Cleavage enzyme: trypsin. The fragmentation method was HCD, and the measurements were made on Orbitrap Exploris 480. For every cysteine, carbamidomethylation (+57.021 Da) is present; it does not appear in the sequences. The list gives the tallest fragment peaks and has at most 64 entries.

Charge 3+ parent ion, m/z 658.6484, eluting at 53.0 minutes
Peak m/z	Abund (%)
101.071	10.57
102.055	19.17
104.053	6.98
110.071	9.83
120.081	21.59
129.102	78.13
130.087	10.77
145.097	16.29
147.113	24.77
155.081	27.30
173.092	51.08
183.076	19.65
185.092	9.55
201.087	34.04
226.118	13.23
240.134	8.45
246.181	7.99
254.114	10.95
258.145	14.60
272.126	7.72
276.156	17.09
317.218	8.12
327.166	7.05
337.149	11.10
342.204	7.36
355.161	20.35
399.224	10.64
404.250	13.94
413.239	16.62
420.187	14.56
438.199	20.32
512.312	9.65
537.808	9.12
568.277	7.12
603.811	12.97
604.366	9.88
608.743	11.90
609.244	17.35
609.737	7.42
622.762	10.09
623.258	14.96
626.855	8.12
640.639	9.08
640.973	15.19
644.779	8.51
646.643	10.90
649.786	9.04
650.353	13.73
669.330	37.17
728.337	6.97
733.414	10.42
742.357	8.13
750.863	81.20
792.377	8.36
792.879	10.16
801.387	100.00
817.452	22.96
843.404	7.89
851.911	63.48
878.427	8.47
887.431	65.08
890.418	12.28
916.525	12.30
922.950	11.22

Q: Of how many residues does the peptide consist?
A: 17 amino acid residues.

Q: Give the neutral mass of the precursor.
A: 1972.923 Da; that is (m/z − 1.00728) times 3.

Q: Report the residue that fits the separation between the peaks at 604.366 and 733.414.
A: Taking the difference yields 129.048, in agreement with glutamate (E), residue mass 129.043.

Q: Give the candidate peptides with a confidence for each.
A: EAATTYMREGMESIKEK 99%

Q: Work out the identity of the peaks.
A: 102.06 [a1], 104.05 [M immonium], 129.10 [y1-H2O], 130.09 [y1-NH3], 147.11 [y1], 173.09 [a2], 183.08 [b2-H2O], 201.09 [b2], 254.11 [b3-H2O], 258.15 [y2-H2O], 272.13 [b3], 276.16 [y2], 355.16 [b4-H2O], 404.25 [y3], 568.28 [y14+++], 603.81 [y10++], 604.37 [y5], 669.33 [y11++], 733.41 [y6], 742.36 [y12-NH3++], 750.86 [y12++], 792.38 [y13-H2O++], 792.88 [y13-NH3++], 801.39 [y13++], 843.40 [y14-NH3++], 851.91 [y14++], 878.43 [y15-H2O++], 887.43 [y15++], 922.95 [y16++]